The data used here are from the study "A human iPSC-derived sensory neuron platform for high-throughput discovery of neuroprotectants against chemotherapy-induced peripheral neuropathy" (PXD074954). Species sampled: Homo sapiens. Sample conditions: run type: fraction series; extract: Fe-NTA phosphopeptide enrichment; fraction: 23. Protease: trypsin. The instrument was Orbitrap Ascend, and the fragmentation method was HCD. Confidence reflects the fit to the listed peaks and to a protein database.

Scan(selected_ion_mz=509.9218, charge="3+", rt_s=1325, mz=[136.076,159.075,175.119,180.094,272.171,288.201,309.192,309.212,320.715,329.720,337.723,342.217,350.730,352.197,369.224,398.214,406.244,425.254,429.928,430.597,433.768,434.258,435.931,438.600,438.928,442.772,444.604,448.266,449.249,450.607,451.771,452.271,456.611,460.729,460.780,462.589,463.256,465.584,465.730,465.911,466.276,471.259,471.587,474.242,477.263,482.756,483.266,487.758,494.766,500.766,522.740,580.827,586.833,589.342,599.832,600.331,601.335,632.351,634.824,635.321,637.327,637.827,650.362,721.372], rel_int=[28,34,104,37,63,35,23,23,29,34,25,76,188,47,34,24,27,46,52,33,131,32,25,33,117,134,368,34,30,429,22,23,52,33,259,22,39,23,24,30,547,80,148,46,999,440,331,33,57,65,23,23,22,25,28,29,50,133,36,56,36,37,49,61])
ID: (tmtpro)-RRT(ph)PS(ph)PPPR - 0.99
Modified residues: a TMTpro tag on the N-terminus, phosphorylation on T3 and phosphorylation on S5; Elemental formula: C53[13C]7H105N19[15N]2O21P2; Error: -0.6 ppm; Bond coverage: 5 of 8; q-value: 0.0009; Source protein: Serine/arginine repetitive matrix protein 1 (SRRM1, Q8IYB3); Neutral mass: 1526.744 Da; Order not shown by the fragments: R1-R2, T3-S5
Explained peaks: 477.263 precursor-H3PO4+++, 466.276 y4, 482.756 b5-H3PO4++, 350.730 b3-H3PO4++, 632.351 y6-H3PO4, 175.119 y1, 272.171 y2, 352.197 y3-NH3, 448.266 y4-H2O, 369.224 y3, 449.249 y4-NH3, 522.740 b5-H2O++, 309.212 b2++